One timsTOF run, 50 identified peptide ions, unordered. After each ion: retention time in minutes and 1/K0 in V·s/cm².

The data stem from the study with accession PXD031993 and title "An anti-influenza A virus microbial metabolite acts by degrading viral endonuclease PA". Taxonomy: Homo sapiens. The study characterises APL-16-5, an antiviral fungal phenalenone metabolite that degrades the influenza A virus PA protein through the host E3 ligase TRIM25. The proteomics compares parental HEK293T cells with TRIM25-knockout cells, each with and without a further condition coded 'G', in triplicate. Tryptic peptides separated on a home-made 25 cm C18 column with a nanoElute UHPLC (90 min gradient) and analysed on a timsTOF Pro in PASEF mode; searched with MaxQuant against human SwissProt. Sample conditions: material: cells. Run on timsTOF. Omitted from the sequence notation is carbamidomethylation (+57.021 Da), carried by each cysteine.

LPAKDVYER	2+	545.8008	11.5	0.892
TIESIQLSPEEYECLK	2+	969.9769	58.4	1.163
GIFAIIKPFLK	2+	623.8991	78.3	0.989
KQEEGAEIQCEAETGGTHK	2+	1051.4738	9.1	1.170
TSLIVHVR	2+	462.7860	22.0	0.845
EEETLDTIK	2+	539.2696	21.3	0.897
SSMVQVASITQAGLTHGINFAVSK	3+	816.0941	70.4	0.966
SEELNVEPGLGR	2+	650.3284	33.7	0.945
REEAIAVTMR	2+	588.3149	19.8	0.913
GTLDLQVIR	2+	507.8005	46.9	0.867
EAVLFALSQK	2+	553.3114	53.4	0.892
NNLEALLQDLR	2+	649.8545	75.8	0.962
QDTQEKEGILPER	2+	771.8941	17.6	1.025
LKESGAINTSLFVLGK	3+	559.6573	55.6	0.827
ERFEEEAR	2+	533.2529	7.6	0.871
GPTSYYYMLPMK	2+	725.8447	59.9	1.004
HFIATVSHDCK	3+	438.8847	9.4	0.792
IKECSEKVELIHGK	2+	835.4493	11.1	1.109
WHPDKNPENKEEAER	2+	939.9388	7.1	1.107
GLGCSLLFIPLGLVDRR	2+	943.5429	85.5	1.196
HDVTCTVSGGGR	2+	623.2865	7.3	0.900
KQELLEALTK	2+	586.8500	35.3	0.912
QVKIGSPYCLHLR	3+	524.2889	14.5	0.854
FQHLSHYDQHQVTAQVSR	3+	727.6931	15.9	0.952
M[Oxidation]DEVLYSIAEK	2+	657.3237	42.2	0.960
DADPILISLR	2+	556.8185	61.7	0.891
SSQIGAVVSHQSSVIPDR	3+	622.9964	33.4	0.858
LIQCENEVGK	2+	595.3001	13.2	0.926
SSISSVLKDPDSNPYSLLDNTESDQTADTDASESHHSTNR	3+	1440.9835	51.9	1.212
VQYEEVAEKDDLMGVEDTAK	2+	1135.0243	41.5	1.249
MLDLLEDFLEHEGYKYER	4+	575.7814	82.1	0.865
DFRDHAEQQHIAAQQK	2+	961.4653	8.6	1.132
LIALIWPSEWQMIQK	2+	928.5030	87.1	1.161
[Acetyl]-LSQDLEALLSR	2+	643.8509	39.5	0.965
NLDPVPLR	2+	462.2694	27.9	0.827
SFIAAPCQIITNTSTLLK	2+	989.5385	79.6	1.215
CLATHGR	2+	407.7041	6.3	0.786
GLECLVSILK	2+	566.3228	73.4	0.906
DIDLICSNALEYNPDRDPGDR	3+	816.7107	57.8	0.987
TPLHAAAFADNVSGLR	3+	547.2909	40.6	0.815
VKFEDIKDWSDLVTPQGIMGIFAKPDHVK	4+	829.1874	82.1	0.999
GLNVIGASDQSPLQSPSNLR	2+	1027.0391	53.1	1.194
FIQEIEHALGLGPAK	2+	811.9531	69.3	1.132
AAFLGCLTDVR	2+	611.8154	55.4	0.957
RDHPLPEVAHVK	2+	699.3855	10.8	1.019
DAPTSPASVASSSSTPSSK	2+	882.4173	17.6	1.068
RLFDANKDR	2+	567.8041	8.4	0.909
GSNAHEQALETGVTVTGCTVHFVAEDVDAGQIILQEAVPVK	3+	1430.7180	83.6	1.323
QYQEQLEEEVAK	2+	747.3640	29.1	1.045
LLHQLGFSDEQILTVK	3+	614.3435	58.0	0.865